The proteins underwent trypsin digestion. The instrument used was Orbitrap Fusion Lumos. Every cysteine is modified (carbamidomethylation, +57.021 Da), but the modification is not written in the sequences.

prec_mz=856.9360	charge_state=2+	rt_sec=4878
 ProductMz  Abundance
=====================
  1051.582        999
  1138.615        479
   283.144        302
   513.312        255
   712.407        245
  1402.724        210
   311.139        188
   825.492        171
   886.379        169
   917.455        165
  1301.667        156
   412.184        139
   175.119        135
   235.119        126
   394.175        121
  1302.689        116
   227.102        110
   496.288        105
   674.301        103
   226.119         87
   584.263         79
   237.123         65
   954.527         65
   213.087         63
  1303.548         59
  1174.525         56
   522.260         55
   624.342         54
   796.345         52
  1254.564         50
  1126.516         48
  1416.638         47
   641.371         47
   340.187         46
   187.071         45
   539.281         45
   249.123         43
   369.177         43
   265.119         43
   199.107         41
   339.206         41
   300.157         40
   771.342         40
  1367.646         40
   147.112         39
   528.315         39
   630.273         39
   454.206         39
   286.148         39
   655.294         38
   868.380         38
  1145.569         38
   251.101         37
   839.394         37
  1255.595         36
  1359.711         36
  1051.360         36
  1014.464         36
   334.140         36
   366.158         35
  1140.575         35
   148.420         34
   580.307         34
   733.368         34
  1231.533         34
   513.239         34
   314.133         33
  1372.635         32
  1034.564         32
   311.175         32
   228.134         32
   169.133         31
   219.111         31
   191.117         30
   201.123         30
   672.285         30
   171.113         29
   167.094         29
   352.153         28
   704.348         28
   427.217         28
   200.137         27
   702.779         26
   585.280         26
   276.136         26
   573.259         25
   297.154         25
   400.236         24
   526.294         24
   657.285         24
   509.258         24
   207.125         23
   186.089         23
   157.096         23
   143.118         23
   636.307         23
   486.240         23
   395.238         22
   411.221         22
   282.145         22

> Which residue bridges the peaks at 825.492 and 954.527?
Spacing 129.035 -> glutamate (E), residue mass 129.043.

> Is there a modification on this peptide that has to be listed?
No modifications to list.

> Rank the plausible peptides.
{"YFTYSPEIAQPLQR": "very strong"}

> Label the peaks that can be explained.
y(1) 175.119, int. PE-28 199.107, int. QP 226.119, int. PE 227.102, int. TY-28 237.123, int. FT 249.123, int. YS 251.101, int. TY 265.119, a(2) 283.144, y(2)-17 286.148, int. AQP 297.154, b(2) 311.139, int. SPE 314.133, int. PEI 340.187, b(3)-18 394.175, int. PEIA 411.221, b(3) 412.184, int. SPEI 427.217, y(4)-17 496.288, y(4) 513.312, y(9)^2 526.294, int. PEIAQ 539.281, y(5)-17 624.342, y(5) 641.371, y(6) 712.407, y(7) 825.492, y(8) 954.527, y(9)-17 1034.564, y(9) 1051.582, y(10) 1138.615, y(11) 1301.667, y(12) 1402.724

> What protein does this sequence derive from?
Acetyl-CoA hydrolase/transferase N-terminal domain-containing protein (g.36013, A0A1B6F135, Cuerna arida), residues 38 to 51.

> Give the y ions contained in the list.
y1, y4, y5, y6, y7, y8, y9, y10, y11 and y12.

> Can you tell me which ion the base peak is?
m/z 1051.582 is due to y(9), that is, the last 9 residues (PEIAQPLQR), charge 1+.